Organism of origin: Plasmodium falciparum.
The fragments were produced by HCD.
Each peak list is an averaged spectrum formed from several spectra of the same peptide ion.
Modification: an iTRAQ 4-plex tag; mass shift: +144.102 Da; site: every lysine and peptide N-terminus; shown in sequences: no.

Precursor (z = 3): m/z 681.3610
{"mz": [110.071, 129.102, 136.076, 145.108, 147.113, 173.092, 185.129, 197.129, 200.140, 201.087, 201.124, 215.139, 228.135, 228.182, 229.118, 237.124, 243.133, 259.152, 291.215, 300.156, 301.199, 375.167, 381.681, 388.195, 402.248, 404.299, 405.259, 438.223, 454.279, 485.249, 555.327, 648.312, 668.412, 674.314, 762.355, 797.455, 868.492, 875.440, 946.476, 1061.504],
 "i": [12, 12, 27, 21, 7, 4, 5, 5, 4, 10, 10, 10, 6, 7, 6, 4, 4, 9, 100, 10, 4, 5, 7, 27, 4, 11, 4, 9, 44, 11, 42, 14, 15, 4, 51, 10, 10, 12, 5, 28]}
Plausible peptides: {"NEPYNIADIAEITYK": 0.99}
Chemical formula: C87[13C]6H144N20[15N]2O29
Explained intensity: 86%
Bonds covered: 14 of 14
Interpreted peaks: 291.215 y1; 454.279 y2; 555.327 y3; 668.412 y4; 797.455 y5; 868.492 y6; 259.152 b1; 388.195 b2; 485.249 b3; 648.312 b4; 762.355 b5; 875.440 b6; 946.476 b7; 1061.504 b8; 173.092 int AE-CO; 185.129 int IA; 197.129 int IT-H2O; 200.140 int NI-CO; 201.087 int AE; 201.124 int DI-CO; 215.139 int IT; 228.135 int NI; 229.118 int DI; 243.133 int EI; 300.156 int IAD; 375.167 int PYN; 674.314 int PYNIAD; 136.076 immonium Y; 145.108 intact tag